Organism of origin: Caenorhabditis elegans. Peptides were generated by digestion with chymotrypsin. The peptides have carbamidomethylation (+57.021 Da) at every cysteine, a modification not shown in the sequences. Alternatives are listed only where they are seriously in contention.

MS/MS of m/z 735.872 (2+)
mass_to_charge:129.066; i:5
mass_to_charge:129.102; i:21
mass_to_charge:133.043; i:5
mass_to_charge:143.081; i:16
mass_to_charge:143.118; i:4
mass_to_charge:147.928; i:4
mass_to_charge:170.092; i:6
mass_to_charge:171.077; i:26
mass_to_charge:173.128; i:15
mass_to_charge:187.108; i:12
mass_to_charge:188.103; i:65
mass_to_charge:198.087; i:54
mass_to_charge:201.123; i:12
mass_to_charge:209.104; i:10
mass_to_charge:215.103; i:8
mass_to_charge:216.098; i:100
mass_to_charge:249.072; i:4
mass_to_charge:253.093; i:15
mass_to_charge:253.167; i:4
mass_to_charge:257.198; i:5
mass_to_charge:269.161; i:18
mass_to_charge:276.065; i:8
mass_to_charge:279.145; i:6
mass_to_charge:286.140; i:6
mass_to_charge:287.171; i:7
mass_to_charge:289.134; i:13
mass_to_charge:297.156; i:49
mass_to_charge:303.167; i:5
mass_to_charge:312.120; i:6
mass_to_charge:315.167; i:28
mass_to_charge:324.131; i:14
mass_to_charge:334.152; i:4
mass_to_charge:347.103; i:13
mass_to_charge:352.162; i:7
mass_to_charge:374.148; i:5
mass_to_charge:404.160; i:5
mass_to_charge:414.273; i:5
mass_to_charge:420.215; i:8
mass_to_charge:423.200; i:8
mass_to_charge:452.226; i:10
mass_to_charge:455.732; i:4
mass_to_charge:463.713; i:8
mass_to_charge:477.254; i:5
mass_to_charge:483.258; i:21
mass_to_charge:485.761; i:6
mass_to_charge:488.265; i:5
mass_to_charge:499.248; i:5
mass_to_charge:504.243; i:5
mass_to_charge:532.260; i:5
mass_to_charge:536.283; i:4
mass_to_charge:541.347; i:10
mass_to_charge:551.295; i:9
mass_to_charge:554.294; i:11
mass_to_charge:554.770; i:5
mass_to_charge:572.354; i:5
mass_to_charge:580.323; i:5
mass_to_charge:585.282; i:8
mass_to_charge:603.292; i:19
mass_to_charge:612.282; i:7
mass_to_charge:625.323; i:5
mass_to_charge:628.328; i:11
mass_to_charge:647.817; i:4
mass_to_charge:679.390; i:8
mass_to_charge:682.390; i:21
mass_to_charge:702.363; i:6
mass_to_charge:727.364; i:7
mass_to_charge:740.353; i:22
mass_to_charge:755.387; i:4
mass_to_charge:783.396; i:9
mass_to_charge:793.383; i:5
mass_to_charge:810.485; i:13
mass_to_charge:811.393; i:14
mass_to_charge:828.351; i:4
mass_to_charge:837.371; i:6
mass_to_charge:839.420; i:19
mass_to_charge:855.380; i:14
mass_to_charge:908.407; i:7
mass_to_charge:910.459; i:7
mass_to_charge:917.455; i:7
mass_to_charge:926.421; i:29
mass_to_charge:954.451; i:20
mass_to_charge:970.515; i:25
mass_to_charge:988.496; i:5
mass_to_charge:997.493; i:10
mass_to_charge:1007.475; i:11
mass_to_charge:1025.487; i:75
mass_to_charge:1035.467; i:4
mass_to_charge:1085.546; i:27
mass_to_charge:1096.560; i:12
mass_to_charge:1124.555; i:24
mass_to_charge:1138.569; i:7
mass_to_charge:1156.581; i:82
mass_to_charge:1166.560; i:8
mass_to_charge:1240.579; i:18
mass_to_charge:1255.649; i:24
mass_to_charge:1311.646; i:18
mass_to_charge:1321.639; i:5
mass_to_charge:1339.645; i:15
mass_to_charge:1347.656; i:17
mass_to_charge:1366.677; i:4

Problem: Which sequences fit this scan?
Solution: NTVADCKKAHDVL (99%)

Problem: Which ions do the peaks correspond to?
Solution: 133.043 is imm. C(cam); 173.128 is int. TV-CO; 187.108 is int. DV-CO; 188.103 is a2; 198.087 is b2-H2O; 201.123 is int. TV; 209.104 is int. AH; 215.103 is int. DV; 216.098 is b2; 253.093 is int. HD; 257.198 is int. KK; 276.065 is int. DC; 286.140 is int. VAD; 287.171 is a3; 289.134 is int. CK; 297.156 is b3-H2O; 315.167 is b3; 324.131 is int. AHD; 347.103 is int. ADC; 352.162 is int. HDV; 404.160 is int. DCK; 423.200 is int. AHDV; 452.226 is int. KAHD; 483.258 is y4; 485.761 is y8++; 488.265 is int. CKKA; 532.260 is int. DCKK; 536.283 is y5-H2O; 554.294 is y5; 554.770 is b10-NH3++; 612.282 is b11-NH3++; 628.328 is y11++; 682.390 is y6; 727.364 is parent-NH3++; 810.485 is y7; 917.455 is b8; 970.515 is y8; 988.496 is b9; 1085.546 is y9; 1138.569 is y10-H2O; 1156.581 is y10; 1240.579 is b11; 1255.649 is y11; 1311.646 is a12; 1321.639 is b12-H2O; 1339.645 is b12

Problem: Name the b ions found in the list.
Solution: b2, b3, b8, b9, b11 and b12.

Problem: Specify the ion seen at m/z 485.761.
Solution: The ion y8++ accounts for m/z 485.761: the last 8 residues (CKKAHDVL), charge 2+.